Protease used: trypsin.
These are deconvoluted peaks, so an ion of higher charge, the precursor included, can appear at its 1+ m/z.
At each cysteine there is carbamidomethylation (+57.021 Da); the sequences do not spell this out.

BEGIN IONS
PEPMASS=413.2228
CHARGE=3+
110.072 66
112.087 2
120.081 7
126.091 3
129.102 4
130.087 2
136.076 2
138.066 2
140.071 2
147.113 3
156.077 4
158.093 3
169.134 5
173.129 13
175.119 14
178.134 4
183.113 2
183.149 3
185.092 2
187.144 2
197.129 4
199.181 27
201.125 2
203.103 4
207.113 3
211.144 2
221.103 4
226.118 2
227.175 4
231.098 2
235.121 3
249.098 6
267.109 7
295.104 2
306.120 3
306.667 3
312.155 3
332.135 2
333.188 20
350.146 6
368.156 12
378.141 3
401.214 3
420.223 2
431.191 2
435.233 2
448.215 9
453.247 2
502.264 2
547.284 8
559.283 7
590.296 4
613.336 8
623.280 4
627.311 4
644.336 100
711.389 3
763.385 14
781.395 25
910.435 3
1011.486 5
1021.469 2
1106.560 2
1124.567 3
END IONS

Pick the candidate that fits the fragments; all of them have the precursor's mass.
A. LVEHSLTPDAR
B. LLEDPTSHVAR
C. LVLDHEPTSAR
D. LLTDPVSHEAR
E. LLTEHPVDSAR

Answer: E
Matches (b and y ions) = 3 for A, 4 for B, 4 for C, 5 for D and 10 for E.

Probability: 99%
Assignments:
110.072 imm(H)
112.087 imm(R-NH3)
158.093 y1-NH3
169.134 int(PV-CO)
175.119 y1
197.129 int(PV)
199.181 a2
203.103 int(TE-CO)
227.175 b2
231.098 int(TE)
235.121 int(HP)
249.098 int(EH-H2O)
267.109 int(EH)
312.155 int(PVD)
333.188 y3
350.146 int(TEH-H2O)
368.156 int(TEH)
431.191 y4-NH3
448.215 y4
547.284 y5
627.311 y6-NH3
644.336 y6
763.385 y7-H2O
781.395 y7
910.435 y8
1011.486 y9
1106.560 y10-H2O
1124.567 y10